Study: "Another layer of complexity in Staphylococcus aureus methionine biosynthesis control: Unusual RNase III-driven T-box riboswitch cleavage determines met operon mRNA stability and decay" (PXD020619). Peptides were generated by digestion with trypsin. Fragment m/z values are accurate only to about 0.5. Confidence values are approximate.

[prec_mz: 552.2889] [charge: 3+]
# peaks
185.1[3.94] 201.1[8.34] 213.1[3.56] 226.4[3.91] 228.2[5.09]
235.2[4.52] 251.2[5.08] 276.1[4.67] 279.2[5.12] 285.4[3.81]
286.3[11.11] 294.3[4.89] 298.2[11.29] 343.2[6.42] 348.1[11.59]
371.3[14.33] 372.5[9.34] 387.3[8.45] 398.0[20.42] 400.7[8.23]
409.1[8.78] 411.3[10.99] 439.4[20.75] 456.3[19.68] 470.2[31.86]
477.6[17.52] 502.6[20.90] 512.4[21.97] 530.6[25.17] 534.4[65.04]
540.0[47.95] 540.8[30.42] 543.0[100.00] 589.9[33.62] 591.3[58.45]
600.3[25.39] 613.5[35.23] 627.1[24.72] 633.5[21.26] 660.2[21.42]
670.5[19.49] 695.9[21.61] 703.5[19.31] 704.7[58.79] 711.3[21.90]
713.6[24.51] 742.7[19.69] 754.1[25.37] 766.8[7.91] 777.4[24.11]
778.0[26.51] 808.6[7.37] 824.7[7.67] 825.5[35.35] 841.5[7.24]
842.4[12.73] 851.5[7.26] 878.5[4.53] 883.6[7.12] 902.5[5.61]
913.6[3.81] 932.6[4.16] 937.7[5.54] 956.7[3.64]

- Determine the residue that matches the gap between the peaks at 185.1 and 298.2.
  A residue mass of 113.1, that of leucine or isoleucine (L/I), matches the observed gap of 113.1.

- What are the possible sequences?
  {"DLNIAEGEAETTLLR[Label:13C(6)15N(4)]": "99%"}

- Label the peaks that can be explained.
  {"y1": 185.1, "a2": 201.1, "y2": 298.2, "b3": 343.2, "y3": 411.3, "b4-NH3": 439.4, "b4": 456.3, "y4": 512.4, "y11++": 600.3, "y5": 613.5, "b13-H2O++": 670.5, "b7": 713.6, "y6": 742.7, "b8": 842.4, "b9": 913.6}

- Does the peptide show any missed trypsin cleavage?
  Missed sites: 0.

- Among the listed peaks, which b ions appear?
  b3, b4, b7, b8 and b9.

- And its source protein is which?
  Probable glycine dehydrogenase (decarboxylating) subunit 1 (gcvPA, P64217), residues 41 to 55.